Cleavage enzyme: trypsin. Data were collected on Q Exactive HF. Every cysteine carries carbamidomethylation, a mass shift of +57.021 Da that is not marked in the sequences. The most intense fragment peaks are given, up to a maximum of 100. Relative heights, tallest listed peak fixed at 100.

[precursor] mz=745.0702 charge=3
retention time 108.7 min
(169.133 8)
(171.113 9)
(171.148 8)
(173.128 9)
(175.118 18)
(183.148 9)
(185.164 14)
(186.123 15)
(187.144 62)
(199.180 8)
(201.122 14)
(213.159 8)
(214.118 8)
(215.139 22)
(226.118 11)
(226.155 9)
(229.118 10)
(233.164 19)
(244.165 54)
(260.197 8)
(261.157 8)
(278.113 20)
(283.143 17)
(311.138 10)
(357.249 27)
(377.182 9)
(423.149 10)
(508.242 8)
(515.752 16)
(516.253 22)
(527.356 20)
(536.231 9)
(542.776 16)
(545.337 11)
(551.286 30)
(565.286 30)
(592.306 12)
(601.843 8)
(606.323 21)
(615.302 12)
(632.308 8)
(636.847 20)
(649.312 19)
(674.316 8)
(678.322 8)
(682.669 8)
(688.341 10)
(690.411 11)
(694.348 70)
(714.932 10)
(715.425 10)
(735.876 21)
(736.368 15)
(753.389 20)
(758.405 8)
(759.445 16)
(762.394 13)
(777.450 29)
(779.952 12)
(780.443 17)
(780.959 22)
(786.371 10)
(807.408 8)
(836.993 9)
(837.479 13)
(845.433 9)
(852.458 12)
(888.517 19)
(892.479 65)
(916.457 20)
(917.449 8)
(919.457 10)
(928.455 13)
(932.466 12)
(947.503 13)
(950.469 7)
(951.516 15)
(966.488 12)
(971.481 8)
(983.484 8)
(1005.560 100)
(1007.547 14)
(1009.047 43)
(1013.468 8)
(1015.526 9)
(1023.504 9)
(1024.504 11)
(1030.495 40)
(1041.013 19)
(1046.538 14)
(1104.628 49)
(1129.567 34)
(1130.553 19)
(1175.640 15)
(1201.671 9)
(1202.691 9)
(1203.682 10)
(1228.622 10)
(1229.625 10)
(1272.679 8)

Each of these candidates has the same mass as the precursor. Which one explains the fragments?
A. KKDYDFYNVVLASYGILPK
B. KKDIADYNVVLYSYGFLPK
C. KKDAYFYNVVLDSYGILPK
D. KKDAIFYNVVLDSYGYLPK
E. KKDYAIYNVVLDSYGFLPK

The answer is C. Number of matched b and y ions: 5 for A, 2 for B, 17 for C, 2 for D and 3 for E.

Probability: 99%
Peaks accounted for: 1005.560 (y9) | 892.479 (y8) | 244.165 (y2) | 1104.628 (y10) | 1030.495 (b8) | 1129.567 (b9) | 565.286 (b9^2) | 777.450 (y7) | 357.249 (y3) | 606.323 (b5) | 916.457 (b7) | 753.389 (b6) | 527.356 (y5) | 759.445 (y7-H2O) | 515.752 (b8^2) | 736.368 (b6-NH3) | 690.411 (y6) | 423.149 (internal DSYG) | 1203.682 (y11) | 1229.625 (b10+i) | 1228.622 (b10) | 226.155 (y2-H2O) | 377.182 (internal YNV) | 1013.468 (b8-NH3)